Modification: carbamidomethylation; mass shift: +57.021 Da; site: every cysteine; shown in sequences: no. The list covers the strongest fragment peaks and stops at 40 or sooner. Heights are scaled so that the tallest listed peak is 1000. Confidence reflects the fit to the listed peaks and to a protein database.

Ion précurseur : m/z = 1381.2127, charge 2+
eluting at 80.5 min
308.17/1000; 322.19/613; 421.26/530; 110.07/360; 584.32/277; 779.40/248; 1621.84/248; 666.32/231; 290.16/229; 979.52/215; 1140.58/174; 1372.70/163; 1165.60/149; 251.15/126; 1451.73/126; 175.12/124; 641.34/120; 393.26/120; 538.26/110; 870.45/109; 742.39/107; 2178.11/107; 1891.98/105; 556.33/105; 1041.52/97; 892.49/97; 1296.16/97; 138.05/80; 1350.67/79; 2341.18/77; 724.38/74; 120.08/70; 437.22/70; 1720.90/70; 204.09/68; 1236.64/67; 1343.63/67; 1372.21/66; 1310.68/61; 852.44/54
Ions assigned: 175.12 y1+ +R, 322.19 y2+ +F, 437.22 y3+ +D, 538.26 y4+ +T, 666.32 y5+ +Q, 779.40 y6+ +I, 892.49 y7+ +I, 979.52 y8+ +S, 1165.60 y9+ +W, 1236.64 y10+ +A, 1350.67 y11+ +N, 1451.73 y12+ +T, 1621.84 y14+ +GL, 1720.90 y15+ +V, 1891.98 y17+ +GN, 2178.11 y20+ +GTQ, 2341.18 y21+ +Y, 1296.16 y23++ +HL, 308.17 b3+ +GLH, 421.26 b4+ +L, 584.32 b5+ +Y, 641.34 b6+ +G, 742.39 b7+ +T, 870.45 b8+ +Q, 1041.52 b10+ +GN, 1140.58 b11+ +V, 1310.68 b13+ +GL, 290.16 b3-H2O+, 724.38 b7-H2O+, 852.44 b8-H2O+, 393.26 a4+, 556.33 a5+, 1372.21 precursor-H2O++, 1372.70 precursor-NH3++, 251.15 internal LH, 110.07 Imm-H, 120.08 Imm-F
Top hit: GLHLYGTQGNVGLTNAWSIIQTDFR (confidence 99%)
Modifications: none
Calculated monoisotopic mass: 2760.3984 Da
Mass error: +4.5 ppm
Intensity explained: 97%
Bonds covered: 21 of 24
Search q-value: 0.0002
Order not shown by the fragments: G1-L2, G9-N10, G12-L13

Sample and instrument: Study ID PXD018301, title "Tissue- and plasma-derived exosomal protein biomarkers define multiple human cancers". Organisms in this study: Homo sapiens and Mus musculus. Conditions of this sample: strain: 4T1 (breast cancer cell line); material: exosomes from cell culture supernatant; extract: sequential ultracentrifugation, tryptic digest. Peptides were generated by digestion with trypsin. Fragmentation by HCD.